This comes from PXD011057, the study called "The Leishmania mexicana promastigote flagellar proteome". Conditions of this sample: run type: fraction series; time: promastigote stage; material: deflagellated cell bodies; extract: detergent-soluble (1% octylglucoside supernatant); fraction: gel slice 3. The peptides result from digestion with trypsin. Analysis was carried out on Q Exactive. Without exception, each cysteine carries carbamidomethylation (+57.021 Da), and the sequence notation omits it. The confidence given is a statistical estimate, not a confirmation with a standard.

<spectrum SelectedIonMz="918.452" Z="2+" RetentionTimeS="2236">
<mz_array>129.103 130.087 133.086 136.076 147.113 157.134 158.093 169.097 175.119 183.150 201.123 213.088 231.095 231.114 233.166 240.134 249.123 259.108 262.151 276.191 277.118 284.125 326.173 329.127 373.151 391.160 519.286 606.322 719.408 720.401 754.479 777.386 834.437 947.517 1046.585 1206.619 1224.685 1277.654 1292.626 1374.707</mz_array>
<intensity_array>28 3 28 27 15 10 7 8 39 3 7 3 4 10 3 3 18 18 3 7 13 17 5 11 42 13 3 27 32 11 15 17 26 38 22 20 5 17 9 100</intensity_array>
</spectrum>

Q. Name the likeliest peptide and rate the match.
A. EFNAPACVLDISSAVSR
Estimated confidence: 0.99

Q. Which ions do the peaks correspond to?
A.
* 175.119 = y1
* 262.151 = y2
* 519.286 = y5
* 606.322 = y6
* 719.408 = y7
* 834.437 = y8
* 947.517 = y9
* 1046.585 = y10
* 1206.619 = y11
* 1277.654 = y12
* 1374.707 = y13
* 277.118 = b2
* 391.160 = b3
* 158.093 = y1-17
* 259.108 = b2-18
* 373.151 = b3-18
* 249.123 = a2
* 169.097 = AP internal
* 201.123 = IS internal
* 240.134 = APA internal
* 329.127 = PAC internal

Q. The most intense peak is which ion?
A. It is y13 at m/z 1374.707: the last 13 residues (PACVLDISSAVSR), charge 1+.

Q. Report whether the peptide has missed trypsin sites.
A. Zero.

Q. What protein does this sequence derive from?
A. Uncharacterized protein (LMXM_17_0010, E9ARC2), residues 186 to 202.